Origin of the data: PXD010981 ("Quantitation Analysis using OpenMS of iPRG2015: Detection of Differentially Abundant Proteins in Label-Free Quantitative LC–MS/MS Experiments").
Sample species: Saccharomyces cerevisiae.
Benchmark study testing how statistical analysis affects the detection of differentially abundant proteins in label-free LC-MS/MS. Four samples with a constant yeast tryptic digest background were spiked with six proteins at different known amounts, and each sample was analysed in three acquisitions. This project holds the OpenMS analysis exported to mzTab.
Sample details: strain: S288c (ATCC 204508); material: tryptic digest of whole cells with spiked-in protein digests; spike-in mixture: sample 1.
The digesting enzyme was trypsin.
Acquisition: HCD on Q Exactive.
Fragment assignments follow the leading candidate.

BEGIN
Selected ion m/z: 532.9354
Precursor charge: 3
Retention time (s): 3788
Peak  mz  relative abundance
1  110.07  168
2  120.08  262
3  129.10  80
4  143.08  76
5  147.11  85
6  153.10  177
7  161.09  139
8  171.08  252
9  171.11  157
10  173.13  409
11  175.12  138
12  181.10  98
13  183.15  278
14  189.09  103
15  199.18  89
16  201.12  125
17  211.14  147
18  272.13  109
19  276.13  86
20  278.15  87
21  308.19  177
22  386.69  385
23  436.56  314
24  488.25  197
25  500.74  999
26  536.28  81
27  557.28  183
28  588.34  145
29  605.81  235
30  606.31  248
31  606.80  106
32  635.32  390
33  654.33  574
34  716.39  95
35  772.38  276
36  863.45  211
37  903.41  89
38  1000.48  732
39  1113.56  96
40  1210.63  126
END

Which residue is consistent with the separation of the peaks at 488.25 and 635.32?
Gap: 147.07 | Match: phenylalanine (F) | Residue mass: 147.07

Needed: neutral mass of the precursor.
From (m/z − 1.00728) × 3 we get 1595.784 Da.

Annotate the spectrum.
110.07 -> Imm-H, 120.08 -> Imm-F, 161.09 -> a2, 171.08 -> b2-H2O, 175.12 -> y1, 183.15 -> internal-PL-CO, 189.09 -> b2, 211.14 -> internal-PL, 272.13 -> b3-H2O, 308.19 -> internal-PPL, 386.69 -> y6(2+), 436.56 -> y11(3+), 488.25 -> y4, 500.74 -> y8(2+), 536.28 -> internal-PPLPM, 557.28 -> y9(2+), 605.81 -> y10(2+), 635.32 -> y5, 654.33 -> y11(2+), 772.38 -> y6, 903.41 -> y7, 1000.48 -> y8, 1113.56 -> y9, 1210.63 -> y10

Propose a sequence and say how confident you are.
TSTPPLPMHFNAQR
Certainty: 99%
Could also be: none close